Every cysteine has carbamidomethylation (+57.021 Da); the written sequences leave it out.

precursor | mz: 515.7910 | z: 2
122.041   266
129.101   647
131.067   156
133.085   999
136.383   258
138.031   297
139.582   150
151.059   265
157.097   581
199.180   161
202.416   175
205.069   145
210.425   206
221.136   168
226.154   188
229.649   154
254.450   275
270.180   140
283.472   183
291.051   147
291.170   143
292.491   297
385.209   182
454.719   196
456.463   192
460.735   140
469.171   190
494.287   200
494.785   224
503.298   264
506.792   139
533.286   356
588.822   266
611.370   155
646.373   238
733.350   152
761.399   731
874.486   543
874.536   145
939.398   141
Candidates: {"[Carbamyl]-ILDLIESGK": 0.85}
PTMs: carbamylation on the N-terminus
Chemical formula: C45H79N11O16
Precursor mass error: -3.1 ppm
Explained intensity: 37%
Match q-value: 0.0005
Protein's organism: Homo sapiens
Precursor neutral mass: 1029.567 Da
Order not fixed by the main ion series: S7-K9
Fragment matches:
- y3 +SGK, 291.170
- y5 +IE, 533.286
- y6 +L, 646.373
- y7 +D, 761.399
- y8 +L, 874.486
- b1 +[Carbamyl]-I, 157.097
- b2 +L, 270.180
- b3 +D, 385.209
- b5 +LI, 611.370
- a1, 129.101
- parent-H2O++, 506.792

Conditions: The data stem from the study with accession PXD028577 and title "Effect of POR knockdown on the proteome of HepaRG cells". Origin (species): Homo sapiens. Sample conditions: strain: HepaRG; material: differentiated HepaRG cells. Proteolytic enzyme: trypsin. Measured on 6550 iFunnel Q-TOF LC/MS.